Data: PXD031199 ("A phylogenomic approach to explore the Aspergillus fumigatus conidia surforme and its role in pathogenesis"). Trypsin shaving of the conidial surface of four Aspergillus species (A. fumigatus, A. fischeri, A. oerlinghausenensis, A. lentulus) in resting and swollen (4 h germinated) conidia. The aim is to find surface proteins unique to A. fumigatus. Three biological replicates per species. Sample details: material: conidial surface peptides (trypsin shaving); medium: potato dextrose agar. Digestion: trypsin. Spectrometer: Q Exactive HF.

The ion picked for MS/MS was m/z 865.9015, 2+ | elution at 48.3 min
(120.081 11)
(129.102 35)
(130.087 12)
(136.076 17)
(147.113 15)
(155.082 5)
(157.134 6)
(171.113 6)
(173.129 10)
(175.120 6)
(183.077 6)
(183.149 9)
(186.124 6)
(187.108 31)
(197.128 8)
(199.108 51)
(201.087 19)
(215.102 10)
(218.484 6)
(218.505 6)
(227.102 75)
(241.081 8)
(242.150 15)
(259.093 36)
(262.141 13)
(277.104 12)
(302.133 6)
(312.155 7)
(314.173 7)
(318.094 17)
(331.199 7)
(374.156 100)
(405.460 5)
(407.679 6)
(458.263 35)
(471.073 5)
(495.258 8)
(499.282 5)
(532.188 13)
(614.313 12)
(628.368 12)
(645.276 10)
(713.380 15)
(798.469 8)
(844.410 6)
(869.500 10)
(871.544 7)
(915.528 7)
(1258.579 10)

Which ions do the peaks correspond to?
y2+ (277.104) | y3+ (374.156) | b2+ (215.102) | b3+ (302.133) | b5+ (532.188) | b6+ (645.276) | b8+ (844.410) | b12+ (1258.579) | y2-H2O+ (259.093) | a2+ (187.108) | DVP internal (312.155) | SDD internal (318.094)

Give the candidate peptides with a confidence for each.
#1 DVSDDIKAGEIDVPEE	0.99

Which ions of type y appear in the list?
y2 and y3.

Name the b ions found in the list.
b2, b3, b5, b6, b8 and b12.

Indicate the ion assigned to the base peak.
The peak at m/z 374.156 is assigned to y3+, which represents the last 3 residues (PEE), charge 1+.

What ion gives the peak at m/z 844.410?
m/z 844.410, ion b8+, the first 8 residues (DVSDDIKA), charge 1+.